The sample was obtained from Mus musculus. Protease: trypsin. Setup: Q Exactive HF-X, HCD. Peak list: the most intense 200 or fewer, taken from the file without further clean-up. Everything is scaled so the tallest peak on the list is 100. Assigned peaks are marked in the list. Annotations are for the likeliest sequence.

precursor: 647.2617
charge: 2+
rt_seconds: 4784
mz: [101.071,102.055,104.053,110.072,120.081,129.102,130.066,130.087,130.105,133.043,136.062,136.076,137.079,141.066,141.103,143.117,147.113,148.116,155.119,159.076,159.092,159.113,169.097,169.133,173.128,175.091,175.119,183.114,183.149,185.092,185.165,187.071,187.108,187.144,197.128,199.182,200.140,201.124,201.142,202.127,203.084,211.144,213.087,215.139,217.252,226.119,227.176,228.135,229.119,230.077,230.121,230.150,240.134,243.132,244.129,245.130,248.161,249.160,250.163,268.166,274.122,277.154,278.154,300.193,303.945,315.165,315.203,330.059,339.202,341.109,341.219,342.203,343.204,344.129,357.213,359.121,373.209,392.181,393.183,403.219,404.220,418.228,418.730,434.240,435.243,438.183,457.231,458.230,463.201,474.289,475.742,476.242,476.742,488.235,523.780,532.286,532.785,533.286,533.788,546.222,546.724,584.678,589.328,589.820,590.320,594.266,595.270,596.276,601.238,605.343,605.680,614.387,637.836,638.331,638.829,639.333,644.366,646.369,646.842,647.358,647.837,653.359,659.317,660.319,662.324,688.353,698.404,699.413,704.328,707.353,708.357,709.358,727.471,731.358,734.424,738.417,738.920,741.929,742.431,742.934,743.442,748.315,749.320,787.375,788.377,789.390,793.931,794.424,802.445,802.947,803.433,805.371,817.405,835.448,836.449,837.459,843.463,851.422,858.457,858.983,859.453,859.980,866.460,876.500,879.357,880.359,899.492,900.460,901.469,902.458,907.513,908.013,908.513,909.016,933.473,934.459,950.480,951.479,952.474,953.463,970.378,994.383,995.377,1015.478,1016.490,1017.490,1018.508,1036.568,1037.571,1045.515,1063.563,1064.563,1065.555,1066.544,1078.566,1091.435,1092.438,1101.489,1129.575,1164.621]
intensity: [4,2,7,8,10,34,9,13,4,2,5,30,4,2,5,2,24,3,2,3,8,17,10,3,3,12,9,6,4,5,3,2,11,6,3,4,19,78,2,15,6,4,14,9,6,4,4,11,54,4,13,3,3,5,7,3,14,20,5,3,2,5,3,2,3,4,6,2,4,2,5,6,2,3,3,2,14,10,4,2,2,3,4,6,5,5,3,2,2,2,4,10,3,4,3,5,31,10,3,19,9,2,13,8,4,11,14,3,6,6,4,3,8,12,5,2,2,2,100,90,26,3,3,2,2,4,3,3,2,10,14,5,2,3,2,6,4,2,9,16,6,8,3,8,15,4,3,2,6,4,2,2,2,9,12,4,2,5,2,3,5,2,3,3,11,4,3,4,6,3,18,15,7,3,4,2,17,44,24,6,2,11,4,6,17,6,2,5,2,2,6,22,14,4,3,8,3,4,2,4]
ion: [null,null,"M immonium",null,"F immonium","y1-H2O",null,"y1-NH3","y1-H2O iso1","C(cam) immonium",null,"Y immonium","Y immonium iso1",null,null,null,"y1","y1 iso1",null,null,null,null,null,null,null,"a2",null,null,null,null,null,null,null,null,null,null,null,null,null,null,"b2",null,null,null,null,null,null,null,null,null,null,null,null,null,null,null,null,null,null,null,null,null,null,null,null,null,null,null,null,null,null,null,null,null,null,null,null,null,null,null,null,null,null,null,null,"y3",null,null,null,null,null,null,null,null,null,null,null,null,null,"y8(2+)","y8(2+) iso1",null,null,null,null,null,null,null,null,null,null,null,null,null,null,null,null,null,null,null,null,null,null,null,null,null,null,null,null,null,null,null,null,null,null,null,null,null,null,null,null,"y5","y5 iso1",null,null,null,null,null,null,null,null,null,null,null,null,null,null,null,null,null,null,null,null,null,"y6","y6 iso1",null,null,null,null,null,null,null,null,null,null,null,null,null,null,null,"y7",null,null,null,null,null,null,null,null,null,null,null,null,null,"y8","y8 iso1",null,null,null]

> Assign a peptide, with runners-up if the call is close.
MAPDMFYC[+57.0215]MK - confident
Probably co-isolated: DLIDKIC[+57.0215]WTK [z=2] - 229.119 is b2, 248.161 is y2, 342.203 is b3, 434.240 is y3, 457.231 is b4, 594.266 is y4, 698.404 is b6, 707.353 is y5, 835.448 is y6, 950.480 is y7, 1063.563 is y8